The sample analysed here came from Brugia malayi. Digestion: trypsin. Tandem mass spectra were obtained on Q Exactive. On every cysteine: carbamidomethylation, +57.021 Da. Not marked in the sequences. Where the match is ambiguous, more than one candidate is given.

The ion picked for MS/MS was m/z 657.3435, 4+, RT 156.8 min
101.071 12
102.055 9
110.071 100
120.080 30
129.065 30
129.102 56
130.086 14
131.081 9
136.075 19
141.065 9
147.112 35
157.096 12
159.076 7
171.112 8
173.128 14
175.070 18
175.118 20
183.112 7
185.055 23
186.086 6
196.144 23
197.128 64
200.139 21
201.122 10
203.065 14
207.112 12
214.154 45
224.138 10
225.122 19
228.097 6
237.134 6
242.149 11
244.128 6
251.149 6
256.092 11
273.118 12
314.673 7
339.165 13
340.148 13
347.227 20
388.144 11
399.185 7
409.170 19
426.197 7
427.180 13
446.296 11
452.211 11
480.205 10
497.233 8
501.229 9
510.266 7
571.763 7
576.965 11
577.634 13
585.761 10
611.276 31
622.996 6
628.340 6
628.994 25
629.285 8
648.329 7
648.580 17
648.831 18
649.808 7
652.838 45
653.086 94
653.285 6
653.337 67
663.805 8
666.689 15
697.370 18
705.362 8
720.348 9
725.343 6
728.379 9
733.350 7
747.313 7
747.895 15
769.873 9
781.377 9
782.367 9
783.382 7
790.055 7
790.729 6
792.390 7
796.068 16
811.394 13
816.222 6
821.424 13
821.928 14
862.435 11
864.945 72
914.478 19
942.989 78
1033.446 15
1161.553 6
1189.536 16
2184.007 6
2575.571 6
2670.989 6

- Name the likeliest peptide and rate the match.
  QIDSANIGVSFTPREEGEHLVTVK (confidence 0.99)

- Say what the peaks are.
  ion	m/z
y1 +K	147.112
y3 +TV	347.227
y4 +V	446.296
y12^2	697.370
y13^2 +T	747.895
y14^2 +F	821.424
y15^2 +S	864.945
y15^3	576.965
y16^2 +V	914.478
y17^2 +G	942.989
y17^3	628.994
y18^3 +I	666.689
y20^3 +AN	728.379
b2 +QI	242.149
b6	629.285
y1-H2O	129.102
y1-NH3	130.086
b2-H2O	224.138
b2-NH3	225.122
b3-H2O	339.165
b3-NH3	340.148
b4-H2O	426.197
b4-NH3	427.180
b5-H2O	497.233
b6-H2O	611.276
b7-NH3	725.343
b8-H2O	781.377
b8-NH3	782.367
a1	101.071
a2	214.154
precursor-H2O^4	652.838
precursor-NH3^4	653.086
internal-SA-CO	131.081
internal-SA-H2O	141.065
internal-GV	157.096
internal-SA	159.076
internal-IG	171.112
internal-VT-CO	173.128
internal-DS-CO	175.070
internal-VT-H2O	183.112
internal-DS-H2O	185.055
internal-AN	186.086
internal-VT	201.122
internal-DS	203.065
internal-GVS	244.128
internal-HL	251.149
internal-SAN	273.118
internal-DSAN	388.144
imm E	102.055
imm H	110.071
imm F	120.080
precursor-NH3^4 M+1	653.337
y14^2 M+1	821.928

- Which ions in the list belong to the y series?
  y1, y3, y4, y12, y13, y14, y15, y16, y17, y18 and y20.